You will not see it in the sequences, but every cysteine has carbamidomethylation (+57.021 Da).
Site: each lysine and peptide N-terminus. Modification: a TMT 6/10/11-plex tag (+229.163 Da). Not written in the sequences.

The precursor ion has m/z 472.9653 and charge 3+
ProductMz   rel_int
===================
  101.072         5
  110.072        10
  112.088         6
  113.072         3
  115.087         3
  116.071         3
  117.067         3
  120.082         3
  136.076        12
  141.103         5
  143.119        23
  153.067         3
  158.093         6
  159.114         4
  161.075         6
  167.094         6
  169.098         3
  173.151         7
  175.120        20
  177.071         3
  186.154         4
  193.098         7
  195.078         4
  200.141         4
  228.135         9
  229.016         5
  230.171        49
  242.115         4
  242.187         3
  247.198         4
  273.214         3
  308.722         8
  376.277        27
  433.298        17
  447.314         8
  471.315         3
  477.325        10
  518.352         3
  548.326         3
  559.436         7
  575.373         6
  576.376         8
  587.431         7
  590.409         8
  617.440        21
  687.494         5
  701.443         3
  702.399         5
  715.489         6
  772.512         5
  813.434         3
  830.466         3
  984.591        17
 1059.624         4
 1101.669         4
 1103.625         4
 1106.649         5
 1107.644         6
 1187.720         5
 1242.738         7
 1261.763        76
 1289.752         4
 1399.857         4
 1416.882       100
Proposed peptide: KQGPDGK 0.99
PTMs: only the fixed ones
Calculated mass: 1415.8705 Da
Precursor error: +2.5 ppm
Share of listed intensity explained: 41%
Bonds covered: 6 of 6
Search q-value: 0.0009
Precursor neutral mass: 1415.874 Da
Order not shown by the fragments: none
Ions assigned: 101.072 -> immonium Q, 230.171 -> tag ion, 376.277 -> y1, 433.298 -> y2, 548.326 -> y3, 559.436 -> a1, 587.431 -> b1, 687.494 -> a2, 702.399 -> y5, 715.489 -> b2, 772.512 -> b3, 813.434 -> y6-NH3, 830.466 -> y6, 984.591 -> b5, 1416.882 -> p

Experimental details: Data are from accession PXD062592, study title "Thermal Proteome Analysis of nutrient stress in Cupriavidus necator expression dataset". Material from Cupriavidus necator H16 was analysed. The sample: strain: H16; material: cells. Digested with trypsin. Acquisition instrument: Q Exactive. Multiply charged fragments may be listed at their singly charged m/z, since the data were charge-deconvoluted.